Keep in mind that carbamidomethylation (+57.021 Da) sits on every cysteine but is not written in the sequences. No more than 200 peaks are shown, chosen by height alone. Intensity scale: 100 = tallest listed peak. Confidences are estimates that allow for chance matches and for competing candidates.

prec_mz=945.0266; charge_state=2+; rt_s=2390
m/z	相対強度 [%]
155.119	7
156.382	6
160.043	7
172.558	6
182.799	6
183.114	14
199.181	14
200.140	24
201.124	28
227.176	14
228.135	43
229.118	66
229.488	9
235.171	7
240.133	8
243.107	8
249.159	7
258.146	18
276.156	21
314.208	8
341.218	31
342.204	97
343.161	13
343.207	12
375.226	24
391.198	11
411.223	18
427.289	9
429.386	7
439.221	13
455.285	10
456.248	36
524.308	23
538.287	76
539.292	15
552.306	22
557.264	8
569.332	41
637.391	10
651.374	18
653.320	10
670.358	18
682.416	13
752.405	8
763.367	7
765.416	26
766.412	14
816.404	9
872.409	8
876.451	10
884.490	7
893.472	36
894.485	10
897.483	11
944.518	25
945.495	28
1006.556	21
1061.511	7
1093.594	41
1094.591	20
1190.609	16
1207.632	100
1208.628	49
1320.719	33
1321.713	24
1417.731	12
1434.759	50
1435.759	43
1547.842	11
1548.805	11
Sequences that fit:
  IDILNINSIQNIYVEK	confident
Modifications: none | Chemical formula: C85H141N21O27 | Intensity explained: 76% | Observed mass: 1888.039 Da | Residues the ladder does not order: I1-D2, E15-K16
Interpreted peaks: IL-CO internal (199.181), LN-CO internal (200.140), a2 (201.124), IL internal (227.176), LN internal (228.135), b2 (229.118), QN internal (243.107), y2-H2O (258.146), y2 (276.156), a3 (314.208), ILN internal (341.218), b3 (342.204), b3 13C (343.207), y3 (375.226), NIY internal (391.198), b4 (455.285), DILN internal (456.248), y4 (538.287), y4 13C (539.292), b5-NH3 (552.306), b5 (569.332), y5 (651.374), b6 (682.416), y6 (765.416), y7-NH3 (876.451), y7 (893.472), y8 (1006.556), y9 (1093.594), y9 13C (1094.591), y10-NH3 (1190.609), y10 (1207.632), y10 13C (1208.628), y11 (1320.719), y11 13C (1321.713), y12-NH3 (1417.731), y12 (1434.759), y12 13C (1435.759), y13 (1547.842)

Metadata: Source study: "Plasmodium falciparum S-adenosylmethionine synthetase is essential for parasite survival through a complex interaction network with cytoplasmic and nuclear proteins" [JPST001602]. Digestion protease: trypsin. The peptide ions were fragmented by HCD.